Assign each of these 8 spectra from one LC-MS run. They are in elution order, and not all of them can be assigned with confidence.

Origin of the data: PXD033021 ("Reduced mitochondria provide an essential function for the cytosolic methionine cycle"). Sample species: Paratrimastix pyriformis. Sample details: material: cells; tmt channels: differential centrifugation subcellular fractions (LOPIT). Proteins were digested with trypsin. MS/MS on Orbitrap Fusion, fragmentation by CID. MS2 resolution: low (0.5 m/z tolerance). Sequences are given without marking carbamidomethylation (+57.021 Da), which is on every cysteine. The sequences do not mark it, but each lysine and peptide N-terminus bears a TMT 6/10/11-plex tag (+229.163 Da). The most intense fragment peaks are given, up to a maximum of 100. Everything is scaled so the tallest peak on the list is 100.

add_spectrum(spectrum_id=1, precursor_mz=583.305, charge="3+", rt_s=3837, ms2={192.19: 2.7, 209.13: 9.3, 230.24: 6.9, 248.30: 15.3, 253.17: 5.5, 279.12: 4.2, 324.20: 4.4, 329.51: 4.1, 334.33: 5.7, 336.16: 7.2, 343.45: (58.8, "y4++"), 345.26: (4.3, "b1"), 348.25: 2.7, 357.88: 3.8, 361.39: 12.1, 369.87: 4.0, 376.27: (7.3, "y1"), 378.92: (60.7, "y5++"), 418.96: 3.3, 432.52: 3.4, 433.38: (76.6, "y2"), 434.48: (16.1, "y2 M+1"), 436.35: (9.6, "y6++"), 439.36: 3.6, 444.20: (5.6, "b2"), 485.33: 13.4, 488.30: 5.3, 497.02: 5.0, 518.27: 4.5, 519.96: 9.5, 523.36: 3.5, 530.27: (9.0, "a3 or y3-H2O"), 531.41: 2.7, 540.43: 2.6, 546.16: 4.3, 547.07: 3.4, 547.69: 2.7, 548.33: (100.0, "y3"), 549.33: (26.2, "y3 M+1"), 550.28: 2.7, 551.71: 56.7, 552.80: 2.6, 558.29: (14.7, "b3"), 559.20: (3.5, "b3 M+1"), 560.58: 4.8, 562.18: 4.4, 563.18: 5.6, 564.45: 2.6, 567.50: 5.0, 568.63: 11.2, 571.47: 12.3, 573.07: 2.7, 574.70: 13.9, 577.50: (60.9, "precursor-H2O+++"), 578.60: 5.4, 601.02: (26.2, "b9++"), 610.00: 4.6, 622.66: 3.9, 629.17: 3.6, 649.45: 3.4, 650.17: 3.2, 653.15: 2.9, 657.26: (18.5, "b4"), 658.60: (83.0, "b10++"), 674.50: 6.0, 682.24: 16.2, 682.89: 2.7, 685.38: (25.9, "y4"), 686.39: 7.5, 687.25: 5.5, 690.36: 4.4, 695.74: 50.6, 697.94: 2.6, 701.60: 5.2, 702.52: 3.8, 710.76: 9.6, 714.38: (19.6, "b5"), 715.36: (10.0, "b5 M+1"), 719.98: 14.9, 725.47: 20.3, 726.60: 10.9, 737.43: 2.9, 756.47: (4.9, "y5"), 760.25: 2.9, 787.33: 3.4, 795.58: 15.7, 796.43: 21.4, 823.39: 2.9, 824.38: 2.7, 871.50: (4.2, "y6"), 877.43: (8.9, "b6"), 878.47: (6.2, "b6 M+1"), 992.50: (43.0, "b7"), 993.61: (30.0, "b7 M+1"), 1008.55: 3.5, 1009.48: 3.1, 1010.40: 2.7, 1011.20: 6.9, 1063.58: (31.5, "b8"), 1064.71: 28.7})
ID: DVNVGYDAHN[Deamidated]GK
Conf.: 99%
Runners-up: none in contention
Calculated mass: 1746.8943 Da
Cleavages seen: 11 of 11
Taxon: Paratrimastix pyriformis

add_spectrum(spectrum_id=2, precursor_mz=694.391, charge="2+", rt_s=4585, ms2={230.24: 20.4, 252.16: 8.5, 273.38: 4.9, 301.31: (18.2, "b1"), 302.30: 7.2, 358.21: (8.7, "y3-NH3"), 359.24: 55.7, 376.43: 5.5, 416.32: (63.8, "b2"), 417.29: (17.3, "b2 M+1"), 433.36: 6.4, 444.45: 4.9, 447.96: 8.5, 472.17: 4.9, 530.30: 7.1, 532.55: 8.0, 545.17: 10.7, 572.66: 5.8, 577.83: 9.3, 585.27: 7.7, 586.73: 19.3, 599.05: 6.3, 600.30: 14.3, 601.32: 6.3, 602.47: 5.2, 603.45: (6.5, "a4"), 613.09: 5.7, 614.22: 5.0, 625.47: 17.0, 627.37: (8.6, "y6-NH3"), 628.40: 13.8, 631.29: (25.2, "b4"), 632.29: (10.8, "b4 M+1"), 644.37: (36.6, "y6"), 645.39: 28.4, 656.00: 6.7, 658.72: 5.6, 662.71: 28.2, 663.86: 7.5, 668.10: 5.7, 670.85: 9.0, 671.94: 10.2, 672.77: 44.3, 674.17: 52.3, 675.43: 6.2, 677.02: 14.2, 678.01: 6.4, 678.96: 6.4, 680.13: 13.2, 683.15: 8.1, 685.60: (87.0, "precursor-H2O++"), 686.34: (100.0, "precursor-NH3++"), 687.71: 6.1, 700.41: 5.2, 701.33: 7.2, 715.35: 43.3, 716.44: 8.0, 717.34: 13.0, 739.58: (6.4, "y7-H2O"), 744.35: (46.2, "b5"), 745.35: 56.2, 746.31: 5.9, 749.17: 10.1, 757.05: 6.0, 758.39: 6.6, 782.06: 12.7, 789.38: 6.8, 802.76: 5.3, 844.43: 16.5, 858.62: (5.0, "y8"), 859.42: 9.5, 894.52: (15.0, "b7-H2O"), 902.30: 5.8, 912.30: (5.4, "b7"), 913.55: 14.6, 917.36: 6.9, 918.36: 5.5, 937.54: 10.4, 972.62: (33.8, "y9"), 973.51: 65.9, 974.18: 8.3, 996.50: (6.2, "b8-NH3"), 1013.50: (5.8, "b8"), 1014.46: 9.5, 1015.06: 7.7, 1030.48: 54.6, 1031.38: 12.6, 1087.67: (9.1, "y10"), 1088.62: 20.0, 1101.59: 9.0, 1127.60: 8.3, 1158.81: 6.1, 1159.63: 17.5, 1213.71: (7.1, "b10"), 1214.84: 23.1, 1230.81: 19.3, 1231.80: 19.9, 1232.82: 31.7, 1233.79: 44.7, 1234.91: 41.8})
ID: AN[Deamidated]NTLPATLSR
Conf.: 95%
Runners-up: none in contention
Calculated mass: 1386.7670 Da
Cleavages seen: 8 of 10
Taxon: Paratrimastix pyriformis

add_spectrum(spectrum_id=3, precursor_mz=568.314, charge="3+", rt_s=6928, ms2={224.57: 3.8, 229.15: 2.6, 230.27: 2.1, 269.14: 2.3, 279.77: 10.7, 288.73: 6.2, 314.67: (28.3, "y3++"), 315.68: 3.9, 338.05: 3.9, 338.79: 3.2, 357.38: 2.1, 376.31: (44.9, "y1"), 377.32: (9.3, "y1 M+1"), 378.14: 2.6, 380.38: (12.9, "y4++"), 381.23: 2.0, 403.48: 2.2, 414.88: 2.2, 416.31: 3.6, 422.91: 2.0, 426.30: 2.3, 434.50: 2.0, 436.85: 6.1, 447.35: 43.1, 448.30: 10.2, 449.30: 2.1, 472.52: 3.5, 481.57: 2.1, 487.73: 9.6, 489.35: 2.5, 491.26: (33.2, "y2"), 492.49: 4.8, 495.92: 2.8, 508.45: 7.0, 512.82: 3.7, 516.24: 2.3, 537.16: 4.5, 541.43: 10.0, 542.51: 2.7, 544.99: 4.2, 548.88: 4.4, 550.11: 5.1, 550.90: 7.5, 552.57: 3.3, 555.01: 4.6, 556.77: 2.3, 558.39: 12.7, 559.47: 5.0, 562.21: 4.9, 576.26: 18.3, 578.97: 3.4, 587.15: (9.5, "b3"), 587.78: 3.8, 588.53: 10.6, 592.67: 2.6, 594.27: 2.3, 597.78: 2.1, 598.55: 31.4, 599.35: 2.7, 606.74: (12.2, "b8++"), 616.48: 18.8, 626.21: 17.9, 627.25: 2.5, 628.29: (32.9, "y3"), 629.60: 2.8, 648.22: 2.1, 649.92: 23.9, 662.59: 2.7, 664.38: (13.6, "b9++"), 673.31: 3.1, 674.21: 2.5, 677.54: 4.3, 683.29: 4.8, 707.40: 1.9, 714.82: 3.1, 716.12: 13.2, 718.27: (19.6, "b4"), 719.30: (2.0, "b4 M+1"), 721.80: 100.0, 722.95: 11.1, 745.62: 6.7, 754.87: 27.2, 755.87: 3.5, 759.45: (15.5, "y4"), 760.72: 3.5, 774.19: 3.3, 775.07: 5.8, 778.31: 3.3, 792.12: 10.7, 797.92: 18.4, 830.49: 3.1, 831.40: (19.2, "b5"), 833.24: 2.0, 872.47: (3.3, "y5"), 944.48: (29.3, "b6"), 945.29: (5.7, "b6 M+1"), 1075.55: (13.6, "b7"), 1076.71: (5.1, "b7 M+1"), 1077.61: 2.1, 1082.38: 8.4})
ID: DLEMLLMHN[Deamidated]K
Conf.: 99%
Runners-up: none in contention
Calculated mass: 1701.9199 Da
Cleavages seen: 7 of 9
Taxon: Paratrimastix pyriformis

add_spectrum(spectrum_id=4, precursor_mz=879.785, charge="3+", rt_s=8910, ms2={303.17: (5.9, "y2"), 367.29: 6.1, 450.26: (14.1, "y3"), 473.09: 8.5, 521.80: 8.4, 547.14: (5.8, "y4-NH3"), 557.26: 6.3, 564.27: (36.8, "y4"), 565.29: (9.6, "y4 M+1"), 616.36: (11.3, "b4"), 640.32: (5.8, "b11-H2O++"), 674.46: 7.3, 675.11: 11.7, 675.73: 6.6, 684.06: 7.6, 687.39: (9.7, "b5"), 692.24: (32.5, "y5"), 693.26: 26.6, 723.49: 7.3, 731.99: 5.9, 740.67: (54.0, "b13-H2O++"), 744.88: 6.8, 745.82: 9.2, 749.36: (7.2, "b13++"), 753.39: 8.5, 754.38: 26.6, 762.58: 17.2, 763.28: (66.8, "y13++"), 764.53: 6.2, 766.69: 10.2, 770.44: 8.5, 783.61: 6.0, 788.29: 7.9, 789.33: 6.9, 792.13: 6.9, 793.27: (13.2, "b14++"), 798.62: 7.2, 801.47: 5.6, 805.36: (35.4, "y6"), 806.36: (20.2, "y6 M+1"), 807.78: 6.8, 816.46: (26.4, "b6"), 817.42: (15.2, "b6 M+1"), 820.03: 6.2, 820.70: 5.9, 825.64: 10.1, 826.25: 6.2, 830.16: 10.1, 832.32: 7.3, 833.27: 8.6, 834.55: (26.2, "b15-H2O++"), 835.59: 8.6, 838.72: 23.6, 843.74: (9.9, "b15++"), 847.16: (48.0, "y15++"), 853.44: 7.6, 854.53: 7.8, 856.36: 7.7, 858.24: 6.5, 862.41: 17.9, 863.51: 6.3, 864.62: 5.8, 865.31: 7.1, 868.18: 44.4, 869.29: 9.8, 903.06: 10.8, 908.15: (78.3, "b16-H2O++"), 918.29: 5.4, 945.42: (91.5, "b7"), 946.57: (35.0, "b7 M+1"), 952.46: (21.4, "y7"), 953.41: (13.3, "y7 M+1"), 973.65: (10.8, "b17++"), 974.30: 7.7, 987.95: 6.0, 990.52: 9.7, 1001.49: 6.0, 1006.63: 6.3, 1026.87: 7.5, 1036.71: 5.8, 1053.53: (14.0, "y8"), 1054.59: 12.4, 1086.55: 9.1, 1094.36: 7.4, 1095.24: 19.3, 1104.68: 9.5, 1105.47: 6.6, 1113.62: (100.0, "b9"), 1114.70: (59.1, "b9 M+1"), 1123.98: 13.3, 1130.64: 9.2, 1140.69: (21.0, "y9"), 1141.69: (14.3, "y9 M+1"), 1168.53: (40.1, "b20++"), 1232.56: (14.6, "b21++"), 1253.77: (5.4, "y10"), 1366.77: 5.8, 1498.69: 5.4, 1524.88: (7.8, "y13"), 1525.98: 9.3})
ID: GTLDAEEPAPSSLSTFLQNFQR
Conf.: 99%
Runners-up: none in contention
Calculated mass: 2636.3285 Da
Cleavages seen: 15 of 21
Taxon: Paratrimastix pyriformis

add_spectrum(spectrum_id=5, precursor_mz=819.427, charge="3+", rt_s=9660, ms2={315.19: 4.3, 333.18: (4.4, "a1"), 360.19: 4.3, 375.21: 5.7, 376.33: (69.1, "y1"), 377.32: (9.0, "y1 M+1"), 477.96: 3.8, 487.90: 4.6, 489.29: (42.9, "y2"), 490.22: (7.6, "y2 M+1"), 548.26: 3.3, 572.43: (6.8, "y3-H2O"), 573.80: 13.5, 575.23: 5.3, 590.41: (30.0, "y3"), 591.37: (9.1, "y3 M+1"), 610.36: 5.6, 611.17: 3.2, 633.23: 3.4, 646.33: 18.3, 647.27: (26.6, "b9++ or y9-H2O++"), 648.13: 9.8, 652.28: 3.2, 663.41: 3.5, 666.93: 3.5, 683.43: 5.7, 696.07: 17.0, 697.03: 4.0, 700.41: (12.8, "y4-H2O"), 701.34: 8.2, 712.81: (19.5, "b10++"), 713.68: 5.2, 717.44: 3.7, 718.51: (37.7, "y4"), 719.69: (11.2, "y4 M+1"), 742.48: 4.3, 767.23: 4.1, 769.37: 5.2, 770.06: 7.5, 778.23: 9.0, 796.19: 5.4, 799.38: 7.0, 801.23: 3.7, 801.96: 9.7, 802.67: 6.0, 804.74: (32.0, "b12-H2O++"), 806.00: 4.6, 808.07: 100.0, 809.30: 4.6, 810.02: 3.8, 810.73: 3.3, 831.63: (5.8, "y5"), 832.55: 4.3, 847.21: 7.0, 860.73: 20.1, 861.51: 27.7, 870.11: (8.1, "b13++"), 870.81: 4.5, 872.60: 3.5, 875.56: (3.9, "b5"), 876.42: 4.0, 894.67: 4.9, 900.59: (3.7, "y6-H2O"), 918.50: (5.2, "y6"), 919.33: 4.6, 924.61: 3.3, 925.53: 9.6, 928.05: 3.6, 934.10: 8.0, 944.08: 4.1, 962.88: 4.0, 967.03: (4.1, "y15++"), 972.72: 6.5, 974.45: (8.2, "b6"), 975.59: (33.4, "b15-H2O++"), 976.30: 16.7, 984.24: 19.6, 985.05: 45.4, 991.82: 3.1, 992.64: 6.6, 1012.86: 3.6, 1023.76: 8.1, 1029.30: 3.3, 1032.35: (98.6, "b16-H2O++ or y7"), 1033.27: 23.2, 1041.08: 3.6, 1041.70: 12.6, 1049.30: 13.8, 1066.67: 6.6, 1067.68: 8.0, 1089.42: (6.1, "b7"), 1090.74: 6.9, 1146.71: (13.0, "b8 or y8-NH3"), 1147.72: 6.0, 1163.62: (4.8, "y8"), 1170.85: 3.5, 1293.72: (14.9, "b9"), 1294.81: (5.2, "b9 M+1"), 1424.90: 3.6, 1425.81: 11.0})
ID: MYTSYVN[Deamidated]GFMNSLQTLK
Conf.: 50%
Runners-up: none in contention

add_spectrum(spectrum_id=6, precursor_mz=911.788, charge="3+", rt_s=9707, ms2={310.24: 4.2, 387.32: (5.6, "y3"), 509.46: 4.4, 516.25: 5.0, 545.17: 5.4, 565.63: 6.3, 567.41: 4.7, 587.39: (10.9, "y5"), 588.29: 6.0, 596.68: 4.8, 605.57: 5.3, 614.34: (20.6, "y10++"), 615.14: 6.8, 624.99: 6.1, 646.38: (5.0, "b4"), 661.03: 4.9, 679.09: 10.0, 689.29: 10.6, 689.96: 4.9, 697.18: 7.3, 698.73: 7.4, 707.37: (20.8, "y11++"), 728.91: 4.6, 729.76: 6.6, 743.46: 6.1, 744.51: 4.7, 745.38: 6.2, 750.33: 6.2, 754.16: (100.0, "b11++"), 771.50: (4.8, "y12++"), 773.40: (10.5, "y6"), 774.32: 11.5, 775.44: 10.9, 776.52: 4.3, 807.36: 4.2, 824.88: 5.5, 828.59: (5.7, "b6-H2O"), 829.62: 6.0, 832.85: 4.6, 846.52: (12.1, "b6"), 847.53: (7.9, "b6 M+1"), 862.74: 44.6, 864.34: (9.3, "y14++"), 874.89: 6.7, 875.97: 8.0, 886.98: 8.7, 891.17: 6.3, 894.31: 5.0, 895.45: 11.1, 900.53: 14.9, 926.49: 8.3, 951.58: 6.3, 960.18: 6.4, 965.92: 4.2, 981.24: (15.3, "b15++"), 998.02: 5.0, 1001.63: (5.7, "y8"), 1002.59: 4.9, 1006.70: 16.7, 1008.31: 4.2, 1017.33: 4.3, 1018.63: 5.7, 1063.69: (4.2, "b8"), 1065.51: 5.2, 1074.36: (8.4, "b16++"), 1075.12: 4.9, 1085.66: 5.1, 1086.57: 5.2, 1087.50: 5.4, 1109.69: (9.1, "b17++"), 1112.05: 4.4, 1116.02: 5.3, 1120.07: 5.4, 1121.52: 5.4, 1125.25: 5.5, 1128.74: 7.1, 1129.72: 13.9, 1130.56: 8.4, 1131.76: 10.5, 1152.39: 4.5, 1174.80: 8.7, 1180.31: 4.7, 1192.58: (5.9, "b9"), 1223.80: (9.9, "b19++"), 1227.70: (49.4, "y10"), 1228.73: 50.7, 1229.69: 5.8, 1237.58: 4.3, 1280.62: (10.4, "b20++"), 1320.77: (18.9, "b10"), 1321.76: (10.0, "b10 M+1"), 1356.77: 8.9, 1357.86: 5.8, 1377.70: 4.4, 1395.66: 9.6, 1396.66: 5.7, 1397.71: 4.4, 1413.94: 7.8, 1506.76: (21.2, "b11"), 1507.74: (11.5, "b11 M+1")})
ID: TITTEACGEQWPEDLWAEVLR
Conf.: 99%
Runners-up: none in contention
Calculated mass: 2732.3319 Da
Cleavages seen: 14 of 20
Taxon: Paratrimastix pyriformis

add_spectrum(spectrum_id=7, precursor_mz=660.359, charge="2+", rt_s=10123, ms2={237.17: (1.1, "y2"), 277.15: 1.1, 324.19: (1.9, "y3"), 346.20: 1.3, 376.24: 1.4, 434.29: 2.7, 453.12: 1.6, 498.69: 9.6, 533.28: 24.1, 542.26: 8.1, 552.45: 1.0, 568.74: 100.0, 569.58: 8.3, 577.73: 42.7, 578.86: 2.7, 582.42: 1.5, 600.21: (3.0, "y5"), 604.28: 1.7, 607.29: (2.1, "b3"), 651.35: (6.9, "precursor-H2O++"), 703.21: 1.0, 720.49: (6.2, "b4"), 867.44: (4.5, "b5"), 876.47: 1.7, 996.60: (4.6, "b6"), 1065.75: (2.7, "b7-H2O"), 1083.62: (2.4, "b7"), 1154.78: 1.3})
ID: TYLLFESAF
Conf.: 90%
Runners-up: none in contention
Calculated mass: 1318.7012 Da
Cleavages seen: 5 of 8
Taxon: Paratrimastix pyriformis

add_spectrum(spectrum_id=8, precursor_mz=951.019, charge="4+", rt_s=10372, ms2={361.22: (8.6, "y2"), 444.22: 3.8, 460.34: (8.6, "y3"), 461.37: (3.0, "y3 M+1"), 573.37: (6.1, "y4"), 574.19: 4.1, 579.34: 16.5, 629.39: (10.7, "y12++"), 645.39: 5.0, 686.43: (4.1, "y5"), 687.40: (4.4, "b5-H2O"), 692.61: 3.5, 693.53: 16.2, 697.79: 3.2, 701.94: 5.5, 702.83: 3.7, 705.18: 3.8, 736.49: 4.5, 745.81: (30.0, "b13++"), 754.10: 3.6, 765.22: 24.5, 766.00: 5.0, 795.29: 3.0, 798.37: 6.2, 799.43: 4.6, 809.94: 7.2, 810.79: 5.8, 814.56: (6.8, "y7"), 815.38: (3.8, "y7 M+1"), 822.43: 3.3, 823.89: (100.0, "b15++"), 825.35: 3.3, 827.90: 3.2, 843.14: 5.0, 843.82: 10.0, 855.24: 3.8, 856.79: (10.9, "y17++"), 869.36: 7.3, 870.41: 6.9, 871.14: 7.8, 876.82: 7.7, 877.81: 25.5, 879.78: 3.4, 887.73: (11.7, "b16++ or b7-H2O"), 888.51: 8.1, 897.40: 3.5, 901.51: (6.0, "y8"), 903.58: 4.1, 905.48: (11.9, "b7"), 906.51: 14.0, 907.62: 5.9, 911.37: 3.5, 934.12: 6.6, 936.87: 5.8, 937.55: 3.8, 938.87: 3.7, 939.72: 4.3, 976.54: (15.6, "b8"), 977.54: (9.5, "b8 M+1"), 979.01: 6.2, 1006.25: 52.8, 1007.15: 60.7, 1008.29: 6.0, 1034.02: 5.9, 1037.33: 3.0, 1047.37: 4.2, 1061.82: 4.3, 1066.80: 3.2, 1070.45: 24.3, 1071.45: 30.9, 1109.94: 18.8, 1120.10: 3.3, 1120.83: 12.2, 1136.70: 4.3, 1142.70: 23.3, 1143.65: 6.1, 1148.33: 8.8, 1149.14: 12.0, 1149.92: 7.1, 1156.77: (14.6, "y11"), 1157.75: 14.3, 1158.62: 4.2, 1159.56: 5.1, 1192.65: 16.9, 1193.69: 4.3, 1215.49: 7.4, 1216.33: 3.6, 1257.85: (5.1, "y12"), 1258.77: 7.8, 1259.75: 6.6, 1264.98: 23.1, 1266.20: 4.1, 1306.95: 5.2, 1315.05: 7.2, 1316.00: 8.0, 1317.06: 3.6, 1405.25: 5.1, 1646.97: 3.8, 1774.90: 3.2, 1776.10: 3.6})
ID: GLFGTTVAPDTLSGVQPM[Oxidation]AGGQLVTPSASGALLVWR isolated at M+1
Conf.: 85%
Runners-up: none in contention
Calculated mass: 3799.0181 Da
Cleavages seen: 13 of 35
Taxon: Paratrimastix pyriformis